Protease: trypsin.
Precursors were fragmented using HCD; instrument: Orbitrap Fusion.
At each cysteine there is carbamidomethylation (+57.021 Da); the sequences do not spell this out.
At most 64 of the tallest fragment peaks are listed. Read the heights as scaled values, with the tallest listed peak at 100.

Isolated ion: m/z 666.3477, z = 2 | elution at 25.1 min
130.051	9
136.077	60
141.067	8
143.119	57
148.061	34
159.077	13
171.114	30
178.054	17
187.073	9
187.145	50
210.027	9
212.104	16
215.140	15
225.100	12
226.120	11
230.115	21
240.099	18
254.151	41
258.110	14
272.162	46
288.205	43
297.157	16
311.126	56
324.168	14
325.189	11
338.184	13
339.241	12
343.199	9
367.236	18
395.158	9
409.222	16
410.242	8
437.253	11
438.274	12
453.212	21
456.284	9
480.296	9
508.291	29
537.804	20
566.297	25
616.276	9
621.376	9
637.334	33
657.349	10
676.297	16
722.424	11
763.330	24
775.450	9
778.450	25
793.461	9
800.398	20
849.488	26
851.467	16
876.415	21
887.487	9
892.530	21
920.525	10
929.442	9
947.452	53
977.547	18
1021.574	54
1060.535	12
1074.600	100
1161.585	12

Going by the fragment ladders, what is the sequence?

The precursor ion at m/z 666.3477 carries charge 2+, so its neutral mass is 1330.681 Da.

y ions read from the C-terminal end; the starting point is water plus a proton (19.018):
y1 148.061: +129.043 = E
y2 311.126: +163.065 = Y
y? 676.297: +365.171 = an unassigned stretch
y? 763.330: +87.033 = S
y? 876.415: +113.085 = L/I
y? 947.452: +71.037 = A
y? 1060.535: +113.083 = L/I
y? 1161.585: +101.050 = T
Remaining mass between the last y ion and MH+: 170.10 = a gap that fits A + V, or G + L/I (order open)

Beginning at a proton (1.007), read the b ions from the N-terminus:
b2 171.114: +170.107 = a gap that fits A + V, or G + L/I (order open)
b3 272.162: +101.048 = T
b5 456.284: +184.122 = a gap that fits A + L/I (order open)
b? 793.461: +337.177 = an unassigned stretch
b? 892.530: +99.069 = V
b? 1021.574: +129.044 = E
From the final b ion to the whole peptide (MH+ minus water): 292.10 = a gap that fits E + Y (order open)

From b 793.461, y 676.297 and the neutral mass: 137.06 = H

That gives [gap 170.107]TLALSHVEYE; these steps do not settle the rest. L = Leu or Ile.

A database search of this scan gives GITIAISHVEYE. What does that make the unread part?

GI accounts for the 170.107 gap (calc. 170.106).
The peptide's calculated mass is 1330.677 Da.

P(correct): 99%
Ion assignments: 130.05 -> y1-H2O | 136.08 -> imm Y | 143.12 -> a2 | 148.06 -> y1 | 171.11 -> b2 | 187.15 -> internal IT-CO | 215.14 -> internal IT | 225.10 -> internal SH | 254.15 -> b3-H2O | 272.16 -> b3 | 311.13 -> y2 | 324.17 -> internal SHV | 338.18 -> internal ISH | 367.24 -> b4-H2O | 409.22 -> internal AISH | 437.25 -> internal ISHV | 438.27 -> b5-H2O | 453.21 -> internal SHVE | 456.28 -> b5 | 657.35 -> precursor-H2O 2+ | 676.30 -> y5 | 763.33 -> y6 | 775.45 -> b8-H2O | 793.46 -> b8 | 876.42 -> y7 | 892.53 -> b9 | 929.44 -> y8-H2O | 947.45 -> y8 | 1021.57 -> b10 | 1060.54 -> y9 | 1161.59 -> y10